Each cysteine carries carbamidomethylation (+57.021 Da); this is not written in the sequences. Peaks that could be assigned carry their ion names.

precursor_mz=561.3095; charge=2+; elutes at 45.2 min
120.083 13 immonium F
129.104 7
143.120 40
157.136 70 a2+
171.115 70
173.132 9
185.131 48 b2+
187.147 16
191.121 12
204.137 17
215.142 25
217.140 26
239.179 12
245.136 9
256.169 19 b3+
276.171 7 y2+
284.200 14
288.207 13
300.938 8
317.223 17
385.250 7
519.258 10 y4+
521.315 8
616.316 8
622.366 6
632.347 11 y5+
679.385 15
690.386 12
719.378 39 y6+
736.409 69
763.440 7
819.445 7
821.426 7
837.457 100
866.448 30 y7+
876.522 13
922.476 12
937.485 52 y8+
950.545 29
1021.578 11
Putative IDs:
  AIAFSLNETR (prob. 0.99)
Error: +14.9 ppm; Matched intensity: 33%; Bonds covered: 6 of 9; Measured neutral mass: 1120.604 Da; Residues whose order the peaks leave open: A1-I2, N7-E8, T9-R10
Further peaks fit a co-eluting peptide: VAITGGTGFLGK [z=2] - b2+ (171.115); y2+ (204.137); b3+ (284.200); y3+ (317.223); b4+ (385.250); y5+ (521.315); y6+ (622.366); y7+ (679.385); y8+ (736.409); y9+ (837.457); y10+ (950.545); y11+ (1021.578)

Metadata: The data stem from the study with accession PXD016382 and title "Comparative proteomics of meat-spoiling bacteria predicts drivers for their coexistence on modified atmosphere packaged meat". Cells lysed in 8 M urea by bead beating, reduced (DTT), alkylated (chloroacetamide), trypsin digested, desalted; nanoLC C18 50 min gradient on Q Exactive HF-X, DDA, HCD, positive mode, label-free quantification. Sample details: material: bacterial cells; medium: meat simulation medium; time: exponential growth phase. Enzyme: trypsin. The instrument was Q Exactive HF-X, and the fragmentation method was HCD.